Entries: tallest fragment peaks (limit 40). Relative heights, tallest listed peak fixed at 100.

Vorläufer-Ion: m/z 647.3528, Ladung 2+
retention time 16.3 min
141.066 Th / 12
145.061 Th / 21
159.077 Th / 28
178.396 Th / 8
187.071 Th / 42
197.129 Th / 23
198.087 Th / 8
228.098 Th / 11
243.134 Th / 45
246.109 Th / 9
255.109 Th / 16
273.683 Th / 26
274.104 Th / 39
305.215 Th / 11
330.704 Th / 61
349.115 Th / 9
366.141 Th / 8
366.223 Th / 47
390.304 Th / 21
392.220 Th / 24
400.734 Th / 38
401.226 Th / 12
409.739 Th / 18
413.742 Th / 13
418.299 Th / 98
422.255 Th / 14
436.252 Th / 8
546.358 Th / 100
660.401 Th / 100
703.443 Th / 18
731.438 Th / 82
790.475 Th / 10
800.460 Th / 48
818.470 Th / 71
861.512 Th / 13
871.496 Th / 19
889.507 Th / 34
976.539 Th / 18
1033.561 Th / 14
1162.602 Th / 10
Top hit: (+304.21)-IQNASASGEI - 99%
Modified residues: a TMTpro tag on the N-terminus
Chemical formula: C48[13C]7H93N13[15N]2O20
Explained intensity: 72%
Bond coverage: 9 of 9
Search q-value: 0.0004
Measured neutral mass: 1292.691 Da
Order taken from the database: none
Fragment ions:
- b1, 418.299
- b2, 546.358
- b3, 660.401
- b4, 731.438
- b5, 818.470
- b6, 889.507
- b7, 976.539
- b8, 1033.561
- b9, 1162.602
- y2-18, 243.134
- b5-18, 800.460
- b6-18, 871.496
- a1, 390.304
- a4, 703.443
- a5, 790.475
- a6, 861.512
- internal-AS-18, 141.066
- internal-SG, 145.061
- internal-AS, 159.077
- internal-GE, 187.071
- internal-SAS-18, 228.098
- internal-SAS, 246.109
- internal-SGE, 274.104
- intact tag, 305.215

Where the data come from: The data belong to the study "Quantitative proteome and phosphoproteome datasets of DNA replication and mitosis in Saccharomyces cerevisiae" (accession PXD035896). This sample is of Saccharomyces cerevisiae origin. Experimental condition: strain: W303; material: cells; genotype: wild type; medium: YEPD (yeast extract, peptone, glucose); method: TMT isobaric labelling. The digest was prepared with trypsin. The spectra were recorded with HCD fragmentation.